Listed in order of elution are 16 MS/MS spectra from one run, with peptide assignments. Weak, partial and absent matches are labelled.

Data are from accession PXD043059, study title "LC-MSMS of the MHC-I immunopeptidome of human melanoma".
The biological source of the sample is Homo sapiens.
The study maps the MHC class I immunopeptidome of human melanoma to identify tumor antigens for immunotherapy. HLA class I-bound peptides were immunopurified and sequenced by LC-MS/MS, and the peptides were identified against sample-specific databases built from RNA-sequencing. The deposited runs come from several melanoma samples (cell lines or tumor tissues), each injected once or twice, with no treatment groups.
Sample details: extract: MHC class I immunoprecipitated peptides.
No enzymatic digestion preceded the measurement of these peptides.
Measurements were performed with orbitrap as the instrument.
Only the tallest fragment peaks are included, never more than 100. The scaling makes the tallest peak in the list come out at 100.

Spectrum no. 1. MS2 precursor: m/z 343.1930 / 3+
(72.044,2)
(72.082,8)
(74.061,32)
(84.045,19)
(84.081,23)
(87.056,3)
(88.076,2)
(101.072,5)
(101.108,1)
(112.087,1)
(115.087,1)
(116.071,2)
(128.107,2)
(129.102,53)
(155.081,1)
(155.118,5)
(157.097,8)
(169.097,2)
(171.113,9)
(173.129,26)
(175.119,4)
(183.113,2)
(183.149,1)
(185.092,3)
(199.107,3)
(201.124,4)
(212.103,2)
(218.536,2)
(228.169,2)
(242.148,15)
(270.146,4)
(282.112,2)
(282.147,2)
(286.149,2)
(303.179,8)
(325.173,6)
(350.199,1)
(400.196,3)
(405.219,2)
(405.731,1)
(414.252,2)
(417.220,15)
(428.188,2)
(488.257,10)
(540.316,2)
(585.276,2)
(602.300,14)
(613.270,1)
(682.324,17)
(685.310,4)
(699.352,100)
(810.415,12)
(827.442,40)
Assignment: no confident match
Measured neutral mass: 1026.557 Da

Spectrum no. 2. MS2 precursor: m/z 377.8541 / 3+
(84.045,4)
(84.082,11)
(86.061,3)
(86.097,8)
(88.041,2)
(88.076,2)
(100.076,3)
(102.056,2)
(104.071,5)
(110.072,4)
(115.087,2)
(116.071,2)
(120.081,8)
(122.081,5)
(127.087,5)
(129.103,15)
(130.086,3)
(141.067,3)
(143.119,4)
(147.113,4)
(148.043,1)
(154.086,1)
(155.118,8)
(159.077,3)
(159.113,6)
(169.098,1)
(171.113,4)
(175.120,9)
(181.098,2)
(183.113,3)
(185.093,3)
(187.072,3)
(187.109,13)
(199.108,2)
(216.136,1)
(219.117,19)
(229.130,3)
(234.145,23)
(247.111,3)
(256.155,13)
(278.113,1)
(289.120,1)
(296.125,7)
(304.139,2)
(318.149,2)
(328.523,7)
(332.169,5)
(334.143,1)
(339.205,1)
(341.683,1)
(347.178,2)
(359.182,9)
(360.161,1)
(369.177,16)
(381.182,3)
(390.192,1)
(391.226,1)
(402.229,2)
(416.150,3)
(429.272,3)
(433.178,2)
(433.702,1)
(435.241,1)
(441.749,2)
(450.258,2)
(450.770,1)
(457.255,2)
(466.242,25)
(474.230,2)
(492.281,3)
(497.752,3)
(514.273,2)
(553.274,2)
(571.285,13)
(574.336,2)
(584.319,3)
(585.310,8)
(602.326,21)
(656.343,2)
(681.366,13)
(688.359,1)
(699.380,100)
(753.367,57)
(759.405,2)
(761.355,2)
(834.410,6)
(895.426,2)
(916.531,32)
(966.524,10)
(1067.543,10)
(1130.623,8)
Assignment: M(ox)VADPPRDSK - 99%
Bond coverage: 6 of 9
Measured neutral mass: 1130.540 Da
Stretches of unproven order: M1-V2, P6-D8
What each peak is: 147.113 is y1, 234.145 is y2, 602.326 is y5, 699.380 is y6, 247.111 is b2, 318.149 is b3, 433.178 is b4, 129.103 is y1-H2O, 130.086 is y1-NH3, 216.136 is y2-H2O, 584.319 is y5-H2O, 681.366 is y6-H2O, 341.683 is y6-NH3(2+), 183.113 is b2-CH4SO, 369.177 is b4-CH4SO, 834.410 is b8-CH4SO, 219.117 is a2, 466.242 is int DPPR, 553.274 is int PPRDS, 84.082 is immonium K-NH3, 88.041 is immonium D

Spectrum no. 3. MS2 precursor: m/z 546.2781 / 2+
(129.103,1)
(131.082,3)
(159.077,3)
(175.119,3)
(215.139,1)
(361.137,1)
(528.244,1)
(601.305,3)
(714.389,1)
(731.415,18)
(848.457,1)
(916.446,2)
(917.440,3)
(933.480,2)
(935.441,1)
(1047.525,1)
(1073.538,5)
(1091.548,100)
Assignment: no reliable match
Measured neutral mass: 1090.542 Da

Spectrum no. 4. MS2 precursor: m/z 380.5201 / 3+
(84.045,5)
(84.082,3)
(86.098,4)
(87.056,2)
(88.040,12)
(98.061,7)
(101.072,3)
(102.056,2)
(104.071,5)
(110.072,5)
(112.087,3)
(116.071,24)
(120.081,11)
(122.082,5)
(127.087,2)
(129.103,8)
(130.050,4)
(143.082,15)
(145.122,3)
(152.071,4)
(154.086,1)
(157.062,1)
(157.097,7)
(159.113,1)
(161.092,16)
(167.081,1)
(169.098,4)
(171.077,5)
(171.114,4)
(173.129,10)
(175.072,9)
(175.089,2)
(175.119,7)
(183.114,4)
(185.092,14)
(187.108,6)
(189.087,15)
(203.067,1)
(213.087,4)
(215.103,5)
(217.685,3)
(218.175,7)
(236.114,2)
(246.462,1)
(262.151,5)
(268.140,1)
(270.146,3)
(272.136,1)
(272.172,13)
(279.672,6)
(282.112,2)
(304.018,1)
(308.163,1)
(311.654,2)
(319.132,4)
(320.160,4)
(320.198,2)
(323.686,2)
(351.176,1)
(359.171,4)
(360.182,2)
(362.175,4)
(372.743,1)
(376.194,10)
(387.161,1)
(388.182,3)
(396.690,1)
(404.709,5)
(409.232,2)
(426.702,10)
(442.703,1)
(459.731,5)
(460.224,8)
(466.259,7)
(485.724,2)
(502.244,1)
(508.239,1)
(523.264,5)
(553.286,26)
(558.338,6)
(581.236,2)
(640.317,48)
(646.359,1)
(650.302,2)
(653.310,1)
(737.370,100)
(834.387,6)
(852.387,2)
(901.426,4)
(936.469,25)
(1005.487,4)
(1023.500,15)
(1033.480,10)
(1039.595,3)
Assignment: SSTDVPSGHPR - 75%
Measured neutral mass: 1138.538 Da
What each peak is: 175.119 is y1, 272.172 is y2, 409.232 is y3, 553.286 is y5, 175.072 is b2, 268.140 is y5-H2O(2+), 157.062 is b2-H2O, 88.040 is immonium D, 110.072 is immonium H, 112.087 is immonium R-NH3

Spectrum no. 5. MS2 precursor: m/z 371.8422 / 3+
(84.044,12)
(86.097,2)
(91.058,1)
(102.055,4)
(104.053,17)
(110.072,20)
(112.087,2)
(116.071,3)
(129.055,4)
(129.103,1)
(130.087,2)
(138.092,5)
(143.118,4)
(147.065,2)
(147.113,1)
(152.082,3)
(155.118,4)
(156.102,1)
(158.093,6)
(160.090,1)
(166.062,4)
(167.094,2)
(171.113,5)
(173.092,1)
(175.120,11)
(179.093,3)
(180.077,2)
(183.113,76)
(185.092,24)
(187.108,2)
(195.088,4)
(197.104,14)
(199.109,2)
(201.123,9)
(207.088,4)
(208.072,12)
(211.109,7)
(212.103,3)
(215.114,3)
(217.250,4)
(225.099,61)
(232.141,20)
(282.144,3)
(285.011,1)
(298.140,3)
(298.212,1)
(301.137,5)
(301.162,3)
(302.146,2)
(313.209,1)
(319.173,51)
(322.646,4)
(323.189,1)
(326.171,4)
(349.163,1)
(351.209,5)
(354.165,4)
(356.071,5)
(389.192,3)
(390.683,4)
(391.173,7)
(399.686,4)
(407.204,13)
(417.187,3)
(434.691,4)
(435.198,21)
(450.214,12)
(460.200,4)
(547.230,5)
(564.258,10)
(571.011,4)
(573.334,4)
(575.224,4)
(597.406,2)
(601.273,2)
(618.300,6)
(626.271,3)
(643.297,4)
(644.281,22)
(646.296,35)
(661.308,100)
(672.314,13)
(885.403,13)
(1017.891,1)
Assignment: no reliable match
Measured neutral mass: 1112.505 Da

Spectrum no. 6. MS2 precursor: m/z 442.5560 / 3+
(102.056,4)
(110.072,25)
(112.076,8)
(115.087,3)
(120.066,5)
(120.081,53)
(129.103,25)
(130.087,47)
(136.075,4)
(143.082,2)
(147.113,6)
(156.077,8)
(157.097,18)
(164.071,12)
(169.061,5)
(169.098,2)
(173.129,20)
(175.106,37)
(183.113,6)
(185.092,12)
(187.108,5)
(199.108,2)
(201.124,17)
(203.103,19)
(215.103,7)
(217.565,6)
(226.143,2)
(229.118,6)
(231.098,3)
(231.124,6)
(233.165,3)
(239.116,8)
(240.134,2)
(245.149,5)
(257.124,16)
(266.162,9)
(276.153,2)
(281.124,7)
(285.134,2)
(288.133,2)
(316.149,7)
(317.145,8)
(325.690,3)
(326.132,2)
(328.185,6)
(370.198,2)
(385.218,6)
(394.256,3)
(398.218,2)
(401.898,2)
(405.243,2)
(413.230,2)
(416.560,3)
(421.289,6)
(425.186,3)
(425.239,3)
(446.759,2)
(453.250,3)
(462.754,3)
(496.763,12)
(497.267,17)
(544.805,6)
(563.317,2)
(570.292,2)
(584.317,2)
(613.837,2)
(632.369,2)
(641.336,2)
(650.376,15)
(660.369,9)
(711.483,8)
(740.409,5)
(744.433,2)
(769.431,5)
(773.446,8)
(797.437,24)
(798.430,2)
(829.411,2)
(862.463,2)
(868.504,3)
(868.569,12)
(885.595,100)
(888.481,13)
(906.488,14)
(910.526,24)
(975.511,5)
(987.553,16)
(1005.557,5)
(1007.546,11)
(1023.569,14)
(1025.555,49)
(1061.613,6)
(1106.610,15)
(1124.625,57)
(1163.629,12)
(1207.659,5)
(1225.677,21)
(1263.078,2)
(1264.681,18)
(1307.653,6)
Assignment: unassigned
Measured neutral mass: 1324.646 Da

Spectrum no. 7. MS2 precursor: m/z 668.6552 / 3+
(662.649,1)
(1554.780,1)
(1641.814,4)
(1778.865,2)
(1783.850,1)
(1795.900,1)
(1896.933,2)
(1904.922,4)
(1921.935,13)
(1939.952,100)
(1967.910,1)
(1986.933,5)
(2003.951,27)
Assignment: GSHSM(ox)RYFYTSVSRPGR - 60%
Measured neutral mass: 2002.944 Da
What each peak is: 1795.900 is y15-CH4SO, 662.649 is precursor-H2O(3+), 2003.951 is precursor

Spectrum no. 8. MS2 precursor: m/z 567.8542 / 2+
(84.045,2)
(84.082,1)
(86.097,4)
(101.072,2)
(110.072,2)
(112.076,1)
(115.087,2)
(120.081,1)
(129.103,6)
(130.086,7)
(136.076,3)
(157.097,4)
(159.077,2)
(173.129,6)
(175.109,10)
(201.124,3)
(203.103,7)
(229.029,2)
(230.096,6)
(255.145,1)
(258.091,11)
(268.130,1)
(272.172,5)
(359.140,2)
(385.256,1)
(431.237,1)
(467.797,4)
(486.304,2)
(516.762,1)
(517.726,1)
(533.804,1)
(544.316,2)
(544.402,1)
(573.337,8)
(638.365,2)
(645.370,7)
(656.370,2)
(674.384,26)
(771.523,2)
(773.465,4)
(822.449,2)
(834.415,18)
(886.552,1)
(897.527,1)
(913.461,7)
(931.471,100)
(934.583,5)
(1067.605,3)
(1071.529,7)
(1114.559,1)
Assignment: TVYNLIKKR - 90%
Bond coverage: 3 of 8
Measured neutral mass: 1133.694 Da
Stretches of unproven order: T1-V2, N4-L5, I6-R9
What each peak is: 544.402 is y4, 771.523 is y6, 934.583 is y7, 467.797 is y7(2+), 201.124 is b2, 173.129 is a2, 84.082 is immonium K-NH3, 86.097 is immonium L/I, 136.076 is immonium Y

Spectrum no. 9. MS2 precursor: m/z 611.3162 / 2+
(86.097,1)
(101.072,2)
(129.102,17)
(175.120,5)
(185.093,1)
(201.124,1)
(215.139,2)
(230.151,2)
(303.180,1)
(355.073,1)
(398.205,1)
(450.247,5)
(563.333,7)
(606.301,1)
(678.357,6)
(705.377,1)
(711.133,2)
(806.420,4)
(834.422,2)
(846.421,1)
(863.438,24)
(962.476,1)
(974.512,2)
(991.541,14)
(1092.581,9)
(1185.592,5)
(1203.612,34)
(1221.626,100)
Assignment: ETKGQDIFQR - 99%
Bond coverage: 9 of 9
Measured neutral mass: 1220.618 Da
Stretches of unproven order: none
What each peak is: 175.120 is y1, 303.180 is y2, 450.247 is y3, 563.333 is y4, 678.357 is y5, 806.420 is y6, 863.438 is y7, 991.541 is y8, 1092.581 is y9, 846.421 is y7-NH3, 974.512 is y8-NH3, 398.205 is b4-H2O, 1221.626 is precursor, 86.097 is immonium L/I, 101.072 is immonium Q

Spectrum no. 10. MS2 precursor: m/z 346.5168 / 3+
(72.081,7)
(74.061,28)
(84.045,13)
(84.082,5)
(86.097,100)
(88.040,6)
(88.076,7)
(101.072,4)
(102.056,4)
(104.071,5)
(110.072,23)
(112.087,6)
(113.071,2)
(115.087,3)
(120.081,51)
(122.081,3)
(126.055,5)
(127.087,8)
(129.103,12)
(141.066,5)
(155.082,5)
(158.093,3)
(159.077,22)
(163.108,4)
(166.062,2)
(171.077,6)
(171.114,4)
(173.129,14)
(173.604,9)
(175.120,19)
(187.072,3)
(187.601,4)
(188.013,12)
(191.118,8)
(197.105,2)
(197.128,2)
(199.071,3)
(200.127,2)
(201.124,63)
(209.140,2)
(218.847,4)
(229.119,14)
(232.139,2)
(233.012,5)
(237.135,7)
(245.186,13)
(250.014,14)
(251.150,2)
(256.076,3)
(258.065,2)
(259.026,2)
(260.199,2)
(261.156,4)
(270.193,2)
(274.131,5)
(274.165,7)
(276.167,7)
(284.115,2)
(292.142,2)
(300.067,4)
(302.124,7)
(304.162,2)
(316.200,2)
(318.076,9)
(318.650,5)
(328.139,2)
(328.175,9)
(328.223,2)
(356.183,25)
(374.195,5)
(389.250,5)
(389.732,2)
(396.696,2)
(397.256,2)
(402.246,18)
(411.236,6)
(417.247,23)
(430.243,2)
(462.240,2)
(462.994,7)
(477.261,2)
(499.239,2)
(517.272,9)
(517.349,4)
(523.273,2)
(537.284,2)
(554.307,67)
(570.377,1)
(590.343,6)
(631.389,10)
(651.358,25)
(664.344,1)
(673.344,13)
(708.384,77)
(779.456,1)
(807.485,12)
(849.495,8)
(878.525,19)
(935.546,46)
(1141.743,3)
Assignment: HVHFDGLGR - 50%
Measured neutral mass: 1036.529 Da
What each peak is: 175.120 is y1, 232.139 is y2, 402.246 is y4, 517.272 is y5, 664.344 is y6, 237.135 is b2, 374.195 is b3, 187.601 is b3(2+), 318.650 is b5(2+), 158.093 is y1-NH3, 356.183 is b3-H2O, 209.140 is a2, 72.081 is immonium V, 86.097 is immonium L/I, 88.040 is immonium D, 110.072 is immonium H, 112.087 is immonium R-NH3, 120.081 is immonium F
Probable co-eluting peptide: DAAFNKITR, 3+, precursor 345.86. Ions: 187.072 is b2, 276.167 is y2, 389.250 is y3, 517.349 is y4, 631.389 is y5, 849.495 is y7

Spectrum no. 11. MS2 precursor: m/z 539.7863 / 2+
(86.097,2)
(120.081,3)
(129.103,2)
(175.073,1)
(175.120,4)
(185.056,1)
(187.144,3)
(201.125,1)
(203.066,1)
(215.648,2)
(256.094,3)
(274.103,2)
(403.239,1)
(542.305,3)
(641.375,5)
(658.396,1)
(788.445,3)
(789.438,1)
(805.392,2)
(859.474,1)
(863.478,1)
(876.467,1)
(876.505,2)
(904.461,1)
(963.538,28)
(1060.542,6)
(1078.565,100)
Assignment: TGDFLDRVR - 55% or TGFDLDRVR - 10%
The peaks leave doubt about the order of one residue pair.
Measured neutral mass: 1077.558 Da
What each peak is for the first candidate: 175.120 is y1, 658.396 is y5, 403.239 is y6(2+), 274.103 is b3, 805.392 is b7, 904.461 is b8, 641.375 is y5-NH3, 788.445 is y6-NH3, 256.094 is b3-H2O, 876.467 is a8, 1078.565 is precursor, 86.097 is immonium L/I, 120.081 is immonium F

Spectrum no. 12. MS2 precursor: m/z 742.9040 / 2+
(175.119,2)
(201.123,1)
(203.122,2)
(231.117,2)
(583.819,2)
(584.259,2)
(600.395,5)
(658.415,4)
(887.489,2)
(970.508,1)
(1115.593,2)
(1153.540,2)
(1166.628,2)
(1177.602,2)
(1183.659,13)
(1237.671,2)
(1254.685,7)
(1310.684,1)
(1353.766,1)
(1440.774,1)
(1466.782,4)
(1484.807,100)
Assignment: MVAPVTGNDVGIRR - 90%
Bond coverage: 5 of 13
Measured neutral mass: 1483.793 Da
Stretches of unproven order: P4-D9, V10-R13
What each peak is: 175.119 is y1, 600.395 is y5, 1183.659 is y11, 1254.685 is y12, 1353.766 is y13, 231.117 is b2, 1310.684 is b13, 970.508 is y9-NH3, 1166.628 is y11-NH3, 583.819 is y11-NH3(2+), 1237.671 is y12-NH3, 203.122 is a2, 1484.807 is precursor

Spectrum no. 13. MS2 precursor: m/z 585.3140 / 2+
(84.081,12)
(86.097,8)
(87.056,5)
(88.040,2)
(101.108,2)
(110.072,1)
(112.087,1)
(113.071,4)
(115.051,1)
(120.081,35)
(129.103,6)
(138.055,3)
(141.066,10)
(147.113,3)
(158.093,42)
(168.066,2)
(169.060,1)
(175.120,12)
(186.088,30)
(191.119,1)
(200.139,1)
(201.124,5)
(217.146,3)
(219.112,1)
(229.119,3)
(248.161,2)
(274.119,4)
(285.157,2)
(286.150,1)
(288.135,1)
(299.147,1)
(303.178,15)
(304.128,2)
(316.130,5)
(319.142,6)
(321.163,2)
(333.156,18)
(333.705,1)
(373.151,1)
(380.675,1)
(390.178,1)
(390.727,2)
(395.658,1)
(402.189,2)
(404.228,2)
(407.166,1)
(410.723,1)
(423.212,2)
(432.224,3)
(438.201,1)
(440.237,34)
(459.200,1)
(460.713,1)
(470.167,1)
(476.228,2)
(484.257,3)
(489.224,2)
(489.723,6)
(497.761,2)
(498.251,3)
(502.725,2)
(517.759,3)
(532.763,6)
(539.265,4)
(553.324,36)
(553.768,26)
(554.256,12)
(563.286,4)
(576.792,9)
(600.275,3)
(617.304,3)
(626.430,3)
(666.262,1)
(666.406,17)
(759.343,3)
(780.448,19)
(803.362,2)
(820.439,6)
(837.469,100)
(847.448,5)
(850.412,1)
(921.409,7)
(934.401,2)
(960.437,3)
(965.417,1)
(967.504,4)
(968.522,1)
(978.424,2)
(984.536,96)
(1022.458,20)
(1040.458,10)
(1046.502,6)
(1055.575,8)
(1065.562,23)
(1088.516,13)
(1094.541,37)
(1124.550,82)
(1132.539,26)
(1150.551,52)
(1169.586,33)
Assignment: NAFGNIIHQR - 99%
Bond coverage: 9 of 9
Measured neutral mass: 1168.613 Da
Stretches of unproven order: none
What each peak is: 175.120 is y1, 303.178 is y2, 440.237 is y3, 553.324 is y4, 666.406 is y5, 333.705 is y5(2+), 780.448 is y6, 390.727 is y6(2+), 837.469 is y7, 984.536 is y8, 1055.575 is y9, 186.088 is b2, 333.156 is b3, 390.178 is b4, 617.304 is b6, 498.251 is b9(2+), 286.150 is y2-NH3, 423.212 is y3-NH3, 820.439 is y7-NH3, 410.723 is y7-NH3(2+), 967.504 is y8-NH3, 484.257 is y8-NH3(2+), 169.060 is b2-NH3, 316.130 is b3-NH3, 373.151 is b4-NH3, 600.275 is b6-NH3, 850.412 is b8-NH3, 87.056 is a1, 158.093 is a2, 576.792 is precursor-NH3(2+), 191.119 is int AF-CO, 219.112 is int AF, 285.157 is int GNI, 319.142 is int FGN, 432.224 is int FGNI, 86.097 is immonium L/I, 110.072 is immonium H, 112.087 is immonium R-NH3, 120.081 is immonium F

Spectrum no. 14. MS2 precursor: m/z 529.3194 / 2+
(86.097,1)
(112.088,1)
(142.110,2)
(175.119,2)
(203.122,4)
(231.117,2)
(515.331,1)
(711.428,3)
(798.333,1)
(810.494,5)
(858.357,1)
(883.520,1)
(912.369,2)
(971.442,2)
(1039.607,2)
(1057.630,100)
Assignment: MVVGRGLLGR - 90%
Bond coverage: 3 of 9
Measured neutral mass: 1056.624 Da
Stretches of unproven order: M1-V2, V3-R5, G6-G9
What each peak is: 175.119 is y1, 515.331 is y5, 231.117 is b2, 883.520 is b9, 711.428 is y7-NH3, 810.494 is y8-NH3, 203.122 is a2, 1057.630 is precursor, 86.097 is immonium L/I, 112.088 is immonium R-NH3

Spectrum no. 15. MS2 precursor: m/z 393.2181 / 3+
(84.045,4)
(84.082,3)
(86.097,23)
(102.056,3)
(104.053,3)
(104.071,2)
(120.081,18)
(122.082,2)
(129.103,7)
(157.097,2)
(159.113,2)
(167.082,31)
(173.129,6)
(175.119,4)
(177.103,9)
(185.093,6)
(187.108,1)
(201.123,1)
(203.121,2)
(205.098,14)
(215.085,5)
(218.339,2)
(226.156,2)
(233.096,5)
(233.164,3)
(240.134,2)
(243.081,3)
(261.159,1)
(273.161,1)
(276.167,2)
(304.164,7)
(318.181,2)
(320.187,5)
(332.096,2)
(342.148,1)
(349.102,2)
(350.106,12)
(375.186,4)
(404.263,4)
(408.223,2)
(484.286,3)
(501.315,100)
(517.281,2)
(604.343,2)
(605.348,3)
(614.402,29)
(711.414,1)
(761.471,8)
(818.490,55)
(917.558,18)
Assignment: EMVGFLPKTR - 99%
Bond coverage: 8 of 9
Measured neutral mass: 1176.632 Da
Stretches of unproven order: E1-M2
What each peak is: 175.119 is y1, 276.167 is y2, 404.263 is y3, 501.315 is y4, 614.402 is y5, 761.471 is y6, 818.490 is y7, 917.558 is y8, 484.286 is y4-NH3, 243.081 is b2-H2O, 342.148 is b3-H2O, 102.056 is a1, 233.096 is a2, 129.103 is int VG-CO, 157.097 is int VG, 177.103 is int GF-CO, 205.098 is int GF, 226.156 is int PK, 233.164 is int FL-CO, 261.159 is int FL, 304.164 is int VGF, 318.181 is int GFL, 84.045 is immonium E-H2O, 84.082 is immonium K-NH3, 86.097 is immonium L/I, 104.053 is immonium M, 120.081 is immonium F

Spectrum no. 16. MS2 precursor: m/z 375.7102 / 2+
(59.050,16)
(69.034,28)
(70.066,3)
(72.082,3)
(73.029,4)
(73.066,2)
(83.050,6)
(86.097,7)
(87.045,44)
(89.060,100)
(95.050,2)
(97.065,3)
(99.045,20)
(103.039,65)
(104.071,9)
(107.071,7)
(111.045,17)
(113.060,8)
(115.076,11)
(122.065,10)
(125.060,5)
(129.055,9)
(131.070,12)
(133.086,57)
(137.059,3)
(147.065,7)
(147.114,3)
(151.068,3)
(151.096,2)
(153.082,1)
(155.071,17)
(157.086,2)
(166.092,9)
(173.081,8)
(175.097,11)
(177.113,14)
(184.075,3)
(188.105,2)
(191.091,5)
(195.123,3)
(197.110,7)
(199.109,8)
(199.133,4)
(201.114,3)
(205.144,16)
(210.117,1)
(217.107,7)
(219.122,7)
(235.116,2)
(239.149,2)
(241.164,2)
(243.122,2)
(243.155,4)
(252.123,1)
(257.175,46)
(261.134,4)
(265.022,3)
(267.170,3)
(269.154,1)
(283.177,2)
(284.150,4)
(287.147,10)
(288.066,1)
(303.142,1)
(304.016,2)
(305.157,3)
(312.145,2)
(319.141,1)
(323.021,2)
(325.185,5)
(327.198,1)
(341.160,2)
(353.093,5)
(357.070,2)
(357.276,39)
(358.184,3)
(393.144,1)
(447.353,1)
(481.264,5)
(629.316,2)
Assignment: not identified
Measured neutral mass: 749.406 Da